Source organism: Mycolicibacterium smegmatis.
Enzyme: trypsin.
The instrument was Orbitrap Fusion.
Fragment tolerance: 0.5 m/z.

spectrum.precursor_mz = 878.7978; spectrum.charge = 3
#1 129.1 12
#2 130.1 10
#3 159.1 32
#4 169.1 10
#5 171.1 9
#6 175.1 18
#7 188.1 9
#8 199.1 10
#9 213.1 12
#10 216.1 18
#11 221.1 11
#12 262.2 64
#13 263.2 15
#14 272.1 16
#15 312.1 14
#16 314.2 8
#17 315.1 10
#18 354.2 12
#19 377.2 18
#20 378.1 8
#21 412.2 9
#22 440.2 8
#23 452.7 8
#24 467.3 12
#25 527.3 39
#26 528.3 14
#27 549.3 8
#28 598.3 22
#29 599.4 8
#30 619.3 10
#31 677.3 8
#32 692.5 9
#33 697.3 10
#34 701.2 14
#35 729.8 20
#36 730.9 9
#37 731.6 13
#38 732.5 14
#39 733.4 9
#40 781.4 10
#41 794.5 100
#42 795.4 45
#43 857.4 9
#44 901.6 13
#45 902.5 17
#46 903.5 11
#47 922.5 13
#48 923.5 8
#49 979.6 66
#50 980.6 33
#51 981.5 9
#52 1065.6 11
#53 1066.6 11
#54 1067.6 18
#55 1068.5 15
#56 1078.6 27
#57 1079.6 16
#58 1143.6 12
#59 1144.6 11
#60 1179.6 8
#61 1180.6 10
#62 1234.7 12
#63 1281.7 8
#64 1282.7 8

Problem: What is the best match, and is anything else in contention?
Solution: FTDANKPAGQIWAGVVGQPVAPGTPR
Chance of being right: 99%

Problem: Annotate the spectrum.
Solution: [(175.1, "y1"), (272.1, "y2"), (527.3, "y5"), (598.3, "y6"), (697.3, "y7"), (794.5, "y8"), (922.5, "y9"), (1078.6, "y11"), (1234.7, "y13"), (549.3, "b5"), (677.3, "b6"), (902.5, "b9"), (1143.6, "b11"), (701.2, "b13++"), (729.8, "b14++"), (412.2, "y4-H2O"), (221.1, "a2"), (979.6, "y10 or y20++"), (159.1, "immonium W"), (528.3, "y5 isotope"), (599.4, "y6 isotope"), (795.4, "y8 isotope"), (903.5, "b9 isotope"), (923.5, "y9 isotope"), (1079.6, "y11 isotope"), (1144.6, "b11 isotope")]

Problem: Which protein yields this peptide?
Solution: Alanine and proline-rich secreted protein Apa (MSMEG_3618, A0QYD3), residues 242 to 267.